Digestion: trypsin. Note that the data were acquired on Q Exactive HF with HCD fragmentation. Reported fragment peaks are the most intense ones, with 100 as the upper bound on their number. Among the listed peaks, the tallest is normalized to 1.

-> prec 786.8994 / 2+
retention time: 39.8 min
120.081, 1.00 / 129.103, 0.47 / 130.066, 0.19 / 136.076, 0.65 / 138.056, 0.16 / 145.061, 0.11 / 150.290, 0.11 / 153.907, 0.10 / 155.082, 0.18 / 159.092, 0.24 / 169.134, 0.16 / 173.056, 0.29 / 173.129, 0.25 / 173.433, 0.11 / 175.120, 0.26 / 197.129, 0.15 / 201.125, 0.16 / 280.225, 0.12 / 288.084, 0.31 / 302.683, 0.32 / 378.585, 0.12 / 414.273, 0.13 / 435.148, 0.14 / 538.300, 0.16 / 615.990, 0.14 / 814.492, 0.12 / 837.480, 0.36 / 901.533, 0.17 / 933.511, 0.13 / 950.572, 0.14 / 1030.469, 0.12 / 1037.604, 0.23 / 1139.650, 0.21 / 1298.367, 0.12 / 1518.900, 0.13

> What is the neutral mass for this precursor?
Evaluating 2 × (m/z − 1.00728) gives 1571.784 Da.

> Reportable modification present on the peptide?
Reportable modification: yes; carbamylation on the N-terminus.

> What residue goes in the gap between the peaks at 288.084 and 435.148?
It works out to 147.064, which fits phenylalanine (F) (residue mass 147.068).

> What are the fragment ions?
y1+ +R at 175.12, y4+ +LYS at 538.30, y7+ +SLV at 837.48, y8+ +L at 950.57, y9+ +S at 1037.60, b1+ +[+43.0058]-E at 173.06, b2+ +D at 288.08, b3+ +F at 435.15, a1+ at 145.06, int(SL-CO) at 173.13, int(SL) at 201.13, imm. F at 120.08, imm. Y at 136.08

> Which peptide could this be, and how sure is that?
* [+43.0058]-EDFTSLSLVLYSR (prob. 90%)

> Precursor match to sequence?
The calculated m/z is 786.8988, so the error is +0.7 ppm.

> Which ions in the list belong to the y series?
y1, y4, y7, y8 and y9.